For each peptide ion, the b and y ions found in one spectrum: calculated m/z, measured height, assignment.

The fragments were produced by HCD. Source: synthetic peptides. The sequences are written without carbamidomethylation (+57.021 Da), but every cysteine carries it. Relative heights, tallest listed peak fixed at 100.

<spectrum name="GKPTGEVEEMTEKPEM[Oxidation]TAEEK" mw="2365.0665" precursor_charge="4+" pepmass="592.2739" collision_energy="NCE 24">
<ms2>
<peak mz="1078.509" intensity="2" annotation="y9"/>
<peak mz="1058.482" intensity="2" annotation="b10"/>
<peak mz="991.932" intensity="1" annotation="y17++"/>
<peak mz="950.414" intensity="12" annotation="y8"/>
<peak mz="927.442" intensity="19" annotation="b9"/>
<peak mz="898.900" intensity="2" annotation="y15++"/>
<peak mz="849.366" intensity="20" annotation="y14++"/>
<peak mz="798.399" intensity="18" annotation="b8"/>
<peak mz="784.845" intensity="56" annotation="y13++"/>
<peak mz="727.657" intensity="16" annotation="y19+++"/>
<peak mz="724.318" intensity="2" annotation="y6"/>
<peak mz="720.323" intensity="68" annotation="y12++"/>
<peak mz="669.357" intensity="27" annotation="b7"/>
<peak mz="654.803" intensity="100" annotation="y11++"/>
<peak mz="604.279" intensity="21" annotation="y10++"/>
<peak mz="599.602" intensity="1" annotation="y15+++"/>
<peak mz="580.269" intensity="2" annotation="b11++"/>
<peak mz="577.283" intensity="4" annotation="y5"/>
<peak mz="570.288" intensity="27" annotation="b6"/>
<peak mz="566.580" intensity="1" annotation="y14+++"/>
<peak mz="539.758" intensity="16" annotation="y9++"/>
<peak mz="529.745" intensity="3" annotation="b10++"/>
<peak mz="480.551" intensity="10" annotation="y12+++"/>
<peak mz="476.235" intensity="1" annotation="y4"/>
<peak mz="475.710" intensity="3" annotation="y8++"/>
<peak mz="464.225" intensity="10" annotation="b9++"/>
<peak mz="436.871" intensity="8" annotation="y11+++"/>
<peak mz="405.198" intensity="1" annotation="y3"/>
<peak mz="399.703" intensity="10" annotation="b8++"/>
<peak mz="384.224" intensity="3" annotation="b4"/>
<peak mz="335.182" intensity="5" annotation="b7++"/>
<peak mz="285.648" intensity="2" annotation="b6++"/>
<peak mz="276.155" intensity="6" annotation="y2"/>
<peak mz="186.124" intensity="24" annotation="b2"/>
<peak mz="147.113" intensity="2" annotation="y1"/>
</ms2>
</spectrum>

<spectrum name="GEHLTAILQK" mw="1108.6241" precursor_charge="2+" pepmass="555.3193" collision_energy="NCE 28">
<ms2>
<peak mz="963.526" intensity="10" annotation="b9"/>
<peak mz="923.567" intensity="6" annotation="y8"/>
<peak mz="835.467" intensity="23" annotation="b8"/>
<peak mz="786.508" intensity="52" annotation="y7"/>
<peak mz="722.383" intensity="32" annotation="b7"/>
<peak mz="673.424" intensity="58" annotation="y6"/>
<peak mz="609.299" intensity="16" annotation="b6"/>
<peak mz="572.377" intensity="13" annotation="y5"/>
<peak mz="526.809" intensity="6" annotation="y9++"/>
<peak mz="501.340" intensity="6" annotation="y4"/>
<peak mz="462.287" intensity="100" annotation="y8++"/>
<peak mz="437.214" intensity="23" annotation="b4"/>
<peak mz="388.255" intensity="16" annotation="y3"/>
<peak mz="324.130" intensity="58" annotation="b3"/>
<peak mz="275.171" intensity="16" annotation="y2"/>
<peak mz="147.113" intensity="23" annotation="y1"/>
</ms2>
</spectrum>

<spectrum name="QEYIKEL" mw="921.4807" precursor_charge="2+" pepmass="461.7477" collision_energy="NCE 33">
<ms2>
<peak mz="794.429" intensity="2" annotation="y6"/>
<peak mz="791.393" intensity="7" annotation="b6"/>
<peak mz="665.387" intensity="13" annotation="y5"/>
<peak mz="502.324" intensity="24" annotation="y4"/>
<peak mz="421.172" intensity="9" annotation="b3"/>
<peak mz="396.200" intensity="16" annotation="b6++"/>
<peak mz="389.239" intensity="100" annotation="y3"/>
<peak mz="333.197" intensity="6" annotation="y5++"/>
<peak mz="331.679" intensity="2" annotation="b5++"/>
<peak mz="261.145" intensity="5" annotation="y2"/>
<peak mz="258.108" intensity="12" annotation="b2"/>
<peak mz="132.102" intensity="30" annotation="y1"/>
</ms2>
</spectrum>

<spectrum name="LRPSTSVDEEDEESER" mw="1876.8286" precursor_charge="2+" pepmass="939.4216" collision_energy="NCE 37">
<ms2>
<peak mz="1608.651" intensity="94" annotation="y14"/>
<peak mz="1511.598" intensity="22" annotation="y13"/>
<peak mz="1487.650" intensity="18" annotation="b13"/>
<peak mz="1424.566" intensity="18" annotation="y12"/>
<peak mz="1358.607" intensity="20" annotation="b12"/>
<peak mz="1323.518" intensity="25" annotation="y11"/>
<peak mz="1229.564" intensity="82" annotation="b11"/>
<peak mz="1137.418" intensity="29" annotation="y9"/>
<peak mz="1114.537" intensity="22" annotation="b10"/>
<peak mz="1022.391" intensity="96" annotation="y8"/>
<peak mz="985.495" intensity="18" annotation="b9"/>
<peak mz="893.348" intensity="20" annotation="y7"/>
<peak mz="856.452" intensity="92" annotation="b8"/>
<peak mz="804.829" intensity="20" annotation="y14++"/>
<peak mz="764.306" intensity="29" annotation="y6"/>
<peak mz="741.425" intensity="8" annotation="b7"/>
<peak mz="649.279" intensity="100" annotation="y5"/>
<peak mz="520.236" intensity="33" annotation="y4"/>
<peak mz="391.194" intensity="41" annotation="y3"/>
<peak mz="270.192" intensity="75" annotation="b2"/>
<peak mz="175.119" intensity="76" annotation="y1"/>
</ms2>
</spectrum>

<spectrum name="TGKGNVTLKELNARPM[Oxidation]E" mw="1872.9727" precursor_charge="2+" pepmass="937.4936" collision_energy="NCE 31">
<ms2>
<peak mz="1587.816" intensity="7" annotation="y14"/>
<peak mz="1482.839" intensity="10" annotation="b14"/>
<peak mz="1416.752" intensity="16" annotation="y12"/>
<peak mz="1317.683" intensity="74" annotation="y11"/>
<peak mz="1255.700" intensity="16" annotation="b12"/>
<peak mz="1216.635" intensity="37" annotation="y10"/>
<peak mz="1141.658" intensity="9" annotation="b11"/>
<peak mz="1103.551" intensity="59" annotation="y9"/>
<peak mz="1028.573" intensity="21" annotation="b10"/>
<peak mz="975.456" intensity="70" annotation="y8"/>
<peak mz="899.531" intensity="27" annotation="b9"/>
<peak mz="886.970" intensity="11" annotation="y16++"/>
<peak mz="863.967" intensity="11" annotation="b16++"/>
<peak mz="858.459" intensity="25" annotation="y15++"/>
<peak mz="846.414" intensity="42" annotation="y7"/>
<peak mz="794.412" intensity="28" annotation="y14++"/>
<peak mz="771.436" intensity="39" annotation="b8"/>
<peak mz="765.901" intensity="7" annotation="y13++"/>
<peak mz="741.923" intensity="17" annotation="b14++"/>
<peak mz="733.330" intensity="31" annotation="y6"/>
<peak mz="659.345" intensity="14" annotation="y11++"/>
<peak mz="658.352" intensity="29" annotation="b7"/>
<peak mz="619.287" intensity="19" annotation="y5"/>
<peak mz="557.304" intensity="100" annotation="b6"/>
<peak mz="548.250" intensity="14" annotation="y4"/>
<peak mz="458.236" intensity="44" annotation="b5"/>
<peak mz="392.149" intensity="52" annotation="y3"/>
<peak mz="344.193" intensity="28" annotation="b4"/>
<peak mz="287.171" intensity="21" annotation="b3"/>
</ms2>
</spectrum>